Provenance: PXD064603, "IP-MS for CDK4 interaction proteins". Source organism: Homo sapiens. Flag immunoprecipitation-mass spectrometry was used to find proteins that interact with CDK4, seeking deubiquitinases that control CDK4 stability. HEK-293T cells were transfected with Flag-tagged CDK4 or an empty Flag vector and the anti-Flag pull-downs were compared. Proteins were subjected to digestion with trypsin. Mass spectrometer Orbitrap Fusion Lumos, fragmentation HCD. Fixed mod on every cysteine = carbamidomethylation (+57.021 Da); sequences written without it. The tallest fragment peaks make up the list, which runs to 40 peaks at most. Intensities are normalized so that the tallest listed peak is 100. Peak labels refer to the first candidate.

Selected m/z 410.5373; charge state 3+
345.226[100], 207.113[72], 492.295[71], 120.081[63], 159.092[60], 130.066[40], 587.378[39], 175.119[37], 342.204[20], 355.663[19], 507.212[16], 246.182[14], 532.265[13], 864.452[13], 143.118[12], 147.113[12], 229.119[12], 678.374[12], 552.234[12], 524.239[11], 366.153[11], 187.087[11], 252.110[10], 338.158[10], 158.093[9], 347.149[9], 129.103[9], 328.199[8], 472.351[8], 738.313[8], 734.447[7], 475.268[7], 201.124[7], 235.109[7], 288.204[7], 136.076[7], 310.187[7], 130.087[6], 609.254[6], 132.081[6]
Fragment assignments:
120.081,imm F
158.093,y1-NH3
159.092,imm W
175.119,y1
252.110,NH internal
288.204,y2
328.199,y3-NH3
338.158,a4
345.226,y3
366.153,b4
475.268,y4-NH3
492.295,y4
524.239,a5
552.234,b5
678.374,y5
738.313,b6
864.452,y6
Proposed peptides: {"GGNHWWFGIR": "99%"}
PTMs: none; Matched intensity: 56%; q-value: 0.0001; Measured neutral mass: 1228.590 Da; Order not shown by the fragments: G1-H4